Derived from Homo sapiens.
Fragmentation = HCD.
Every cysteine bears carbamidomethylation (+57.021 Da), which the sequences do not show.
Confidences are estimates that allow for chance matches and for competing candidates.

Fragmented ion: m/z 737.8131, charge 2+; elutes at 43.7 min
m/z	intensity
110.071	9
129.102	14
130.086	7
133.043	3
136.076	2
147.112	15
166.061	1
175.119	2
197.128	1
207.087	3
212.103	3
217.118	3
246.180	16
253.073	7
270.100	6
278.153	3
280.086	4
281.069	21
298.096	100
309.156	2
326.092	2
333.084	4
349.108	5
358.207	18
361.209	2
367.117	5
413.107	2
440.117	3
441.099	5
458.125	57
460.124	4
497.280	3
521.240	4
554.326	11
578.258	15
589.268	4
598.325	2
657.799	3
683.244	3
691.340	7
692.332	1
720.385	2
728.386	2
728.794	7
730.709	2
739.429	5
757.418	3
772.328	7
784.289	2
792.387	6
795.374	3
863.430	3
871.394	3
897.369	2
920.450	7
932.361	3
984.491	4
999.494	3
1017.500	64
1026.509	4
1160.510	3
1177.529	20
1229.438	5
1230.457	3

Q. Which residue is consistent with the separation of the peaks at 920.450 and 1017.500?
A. The interval measures 97.050 and matches proline (P), residue mass 97.053.

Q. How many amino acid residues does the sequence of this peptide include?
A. 13 residues.

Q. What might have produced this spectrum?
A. CHCPGATIGCDVK
Confidence: confident

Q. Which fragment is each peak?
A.
Imm-H	110.071
y1-H2O	129.102
y1-NH3	130.086
a1	133.043
y1	147.112
y2	246.180
a2	270.100
b2-H2O	280.086
b2	298.096
int GCD	333.084
y3	361.209
b3-H2O	440.117
b3	458.125
y4	521.240
y5	578.258
y11(2+)	589.268
y12(2+)	657.799
b6	683.244
y6	691.340
b7	784.289
y7	792.387
y8	863.430
b8	897.369
y9	920.450
y10-H2O	999.494
y10	1017.500
y11-NH3	1160.510
y11	1177.529
b11	1229.438

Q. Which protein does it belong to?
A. PHD finger protein 6 (PHF6, Q8IWS0), residues 85 to 97.

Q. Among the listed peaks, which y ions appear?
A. y1, y2, y3, y4, y5, y6, y7, y8, y9, y10, y11 and y12.

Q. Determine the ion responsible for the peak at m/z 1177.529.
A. The peak at m/z 1177.529 is y11: the last 11 residues (CPGATIGCDVK), charge 1+.

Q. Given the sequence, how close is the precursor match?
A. Referenced to the computed m/z of 737.8154, the error is -3.1 ppm.